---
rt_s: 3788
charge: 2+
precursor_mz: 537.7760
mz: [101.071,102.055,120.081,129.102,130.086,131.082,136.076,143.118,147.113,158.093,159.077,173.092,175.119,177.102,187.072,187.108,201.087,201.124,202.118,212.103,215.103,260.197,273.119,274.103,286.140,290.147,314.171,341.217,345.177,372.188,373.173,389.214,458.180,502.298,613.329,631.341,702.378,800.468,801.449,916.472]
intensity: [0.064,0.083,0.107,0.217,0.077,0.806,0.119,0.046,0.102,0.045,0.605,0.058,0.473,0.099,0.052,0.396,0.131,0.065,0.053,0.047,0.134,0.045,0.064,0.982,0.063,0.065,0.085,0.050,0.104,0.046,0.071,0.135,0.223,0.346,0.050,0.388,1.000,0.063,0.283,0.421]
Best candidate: SADVAELVDR
Probability correct: 99%
Competing matches: none found
PTMs: none; Elemental formula: C44H75N13O18; Calculated mass: 1073.5353 Da; Mass error: +2.0 ppm; Explained intensity: 83%; Bonds covered: 8 of 9; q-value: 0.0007; Protein's organism: Chlorella vulgaris; Measured neutral mass: 1073.537 Da
Fragment annotation:
y6: 702.378
b3: 274.103
a2: 131.082
b2: 159.077
y1: 175.119
y8: 916.472
int(DV-28): 187.108
y5: 631.341
y4: 502.298
y7: 801.449
y3: 389.214
int(DV): 215.103
int(AE): 201.087
a4: 345.177
int(AEL): 314.171
E immonium: 102.055
b4: 373.173
y2: 290.147
y2-17: 273.119
int(ADV): 286.140
int(AE-28): 173.092
int(AD): 187.072
y5-18: 613.329
y3-17: 372.188
y1-17: 158.093

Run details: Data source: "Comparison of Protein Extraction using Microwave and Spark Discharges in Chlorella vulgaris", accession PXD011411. The analysed material came from Chlorella vulgaris. The sample: material: whole cells; treatment: spark discharge; extract: pellet; time: directly processed. Digest: trypsin. Fragmentation was carried out by HCD, with Q Exactive as the instrument.